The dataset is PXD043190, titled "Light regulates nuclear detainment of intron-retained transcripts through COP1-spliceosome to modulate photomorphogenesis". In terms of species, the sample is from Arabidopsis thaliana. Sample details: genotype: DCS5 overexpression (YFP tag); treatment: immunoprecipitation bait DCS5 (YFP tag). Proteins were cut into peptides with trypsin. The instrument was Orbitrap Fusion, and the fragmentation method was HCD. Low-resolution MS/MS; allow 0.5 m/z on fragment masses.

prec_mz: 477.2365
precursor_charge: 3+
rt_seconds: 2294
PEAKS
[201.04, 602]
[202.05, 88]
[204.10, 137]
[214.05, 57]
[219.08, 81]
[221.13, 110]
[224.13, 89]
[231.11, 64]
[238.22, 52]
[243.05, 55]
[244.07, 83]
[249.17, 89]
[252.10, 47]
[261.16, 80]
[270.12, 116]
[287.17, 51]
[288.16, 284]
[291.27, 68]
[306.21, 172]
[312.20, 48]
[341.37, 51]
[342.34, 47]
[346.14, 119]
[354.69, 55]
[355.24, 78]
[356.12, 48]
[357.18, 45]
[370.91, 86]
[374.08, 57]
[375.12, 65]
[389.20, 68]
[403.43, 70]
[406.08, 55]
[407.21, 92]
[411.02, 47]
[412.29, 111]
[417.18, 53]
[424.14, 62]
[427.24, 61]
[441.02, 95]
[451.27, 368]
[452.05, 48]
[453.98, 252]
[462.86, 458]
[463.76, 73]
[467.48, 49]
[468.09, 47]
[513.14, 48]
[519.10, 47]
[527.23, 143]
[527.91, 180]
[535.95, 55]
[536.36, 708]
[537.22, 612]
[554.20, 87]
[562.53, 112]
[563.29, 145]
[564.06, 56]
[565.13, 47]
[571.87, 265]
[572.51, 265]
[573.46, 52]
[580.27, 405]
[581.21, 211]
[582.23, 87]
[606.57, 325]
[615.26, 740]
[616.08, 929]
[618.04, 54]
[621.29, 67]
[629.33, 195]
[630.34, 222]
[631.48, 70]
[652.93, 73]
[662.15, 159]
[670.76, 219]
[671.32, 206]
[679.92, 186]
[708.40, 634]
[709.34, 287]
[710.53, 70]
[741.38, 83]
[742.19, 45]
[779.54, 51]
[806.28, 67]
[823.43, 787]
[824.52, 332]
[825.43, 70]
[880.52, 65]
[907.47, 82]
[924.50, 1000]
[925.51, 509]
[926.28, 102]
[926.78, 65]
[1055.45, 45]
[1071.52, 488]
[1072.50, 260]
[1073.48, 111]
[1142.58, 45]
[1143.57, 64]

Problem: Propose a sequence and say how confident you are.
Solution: AESAFTDKEYLR (almost certain)

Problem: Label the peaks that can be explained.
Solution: 201.04 (b2), 270.12 (b3-H2O or y2-H2O), 288.16 (y2 or b3), 354.69 (y5²⁺), 412.29 (y6²⁺), 451.27 (y3), 462.86 (y7²⁺), 527.23 (y8-H2O²⁺), 536.36 (y8²⁺), 571.87 (b10²⁺ or y9²⁺), 580.27 (y4), 615.26 (y10²⁺), 679.92 (y11²⁺), 708.40 (y5), 709.34 (y5 iso1), 823.43 (y6), 824.52 (y6 iso1), 907.47 (y7-NH3), 924.50 (y7), 925.51 (y7 iso1), 1071.52 (y8), 1072.50 (y8 iso1)

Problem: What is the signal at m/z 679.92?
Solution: The ion at m/z 679.92 is y11²⁺, corresponding to the last 11 residues (ESAFTDKEYLR), charge 2+.

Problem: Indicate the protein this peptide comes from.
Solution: Vacuolar sorting protein 18 (VPS18, F4IDS7), residues 398 to 409 (not unique: other genes encoding it, 3).